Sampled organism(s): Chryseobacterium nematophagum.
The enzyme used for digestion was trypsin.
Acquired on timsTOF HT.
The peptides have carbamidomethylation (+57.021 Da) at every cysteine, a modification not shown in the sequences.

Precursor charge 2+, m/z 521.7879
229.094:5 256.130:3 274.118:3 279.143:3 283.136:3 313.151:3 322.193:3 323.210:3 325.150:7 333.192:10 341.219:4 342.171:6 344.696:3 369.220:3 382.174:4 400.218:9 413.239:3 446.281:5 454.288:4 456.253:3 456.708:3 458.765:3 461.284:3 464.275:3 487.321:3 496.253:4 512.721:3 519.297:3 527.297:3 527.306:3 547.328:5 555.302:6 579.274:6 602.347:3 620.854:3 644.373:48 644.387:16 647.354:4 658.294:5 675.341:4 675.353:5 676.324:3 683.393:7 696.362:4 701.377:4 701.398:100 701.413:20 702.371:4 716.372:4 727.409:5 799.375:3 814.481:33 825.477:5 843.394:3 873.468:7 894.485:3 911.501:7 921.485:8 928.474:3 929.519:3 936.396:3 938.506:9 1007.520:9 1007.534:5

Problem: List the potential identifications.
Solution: NNLGPTLWK
Posterior probability: 0.99

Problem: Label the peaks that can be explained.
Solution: 229.094 is b2; 256.130 is int(GPT); 325.150 is b3-NH3; 333.192 is y2; 342.171 is b3; 382.174 is b4-NH3; 446.281 is y3; 456.253 is y8-NH3++; 496.253 is b5; 547.328 is y4; 644.373 is y5; 683.393 is y6-H2O; 701.398 is y6; 814.481 is y7; 911.501 is y8-NH3

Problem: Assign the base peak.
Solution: Assignment for m/z 701.398: y6, i.e. the last 6 residues (GPTLWK), charge 1+.